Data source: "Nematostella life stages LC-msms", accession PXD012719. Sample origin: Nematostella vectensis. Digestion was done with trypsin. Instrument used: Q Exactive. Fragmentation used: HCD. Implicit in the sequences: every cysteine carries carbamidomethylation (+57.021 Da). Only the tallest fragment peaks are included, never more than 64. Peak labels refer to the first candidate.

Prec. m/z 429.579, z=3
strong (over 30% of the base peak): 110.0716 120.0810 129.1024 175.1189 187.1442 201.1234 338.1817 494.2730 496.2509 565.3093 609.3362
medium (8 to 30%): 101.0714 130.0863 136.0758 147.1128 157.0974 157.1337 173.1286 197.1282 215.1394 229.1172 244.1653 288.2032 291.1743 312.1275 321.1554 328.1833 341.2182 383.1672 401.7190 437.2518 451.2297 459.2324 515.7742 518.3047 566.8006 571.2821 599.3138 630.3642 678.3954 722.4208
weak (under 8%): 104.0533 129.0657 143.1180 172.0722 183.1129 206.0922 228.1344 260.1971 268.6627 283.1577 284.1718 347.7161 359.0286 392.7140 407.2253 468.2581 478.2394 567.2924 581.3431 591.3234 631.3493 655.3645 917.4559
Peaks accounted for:
175.1189: y1+
338.1817: y2+
437.2518: y3+
494.2730: y4+
565.3093: y5+
283.1577: y5++
678.3954: y6+
312.1275: b3+
383.1672: b4+
496.2509: b5+
609.3362: b6+
722.4208: b7+
321.1554: y2-NH3+
478.2394: b5-H2O+
591.3234: b6-H2O+
468.2581: a5+
581.3431: a6+
101.0714: internal AG-CO
129.0657: internal AG
129.1024: internal GV-CO
157.0974: internal GV
228.1344: internal AGV
341.2182: internal LAGV
110.0716: Imm-H
136.0758: Imm-Y
Proposed peptides: {"SSHALLLAGVYR": "very high"}
Mods: none
Formula: C58H95N17O16
Share of listed intensity explained: 61%
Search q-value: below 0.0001
Protein's organism: Nematostella vectensis
Measured neutral mass: 1285.715 Da
Residues the ladder does not order: S1-H3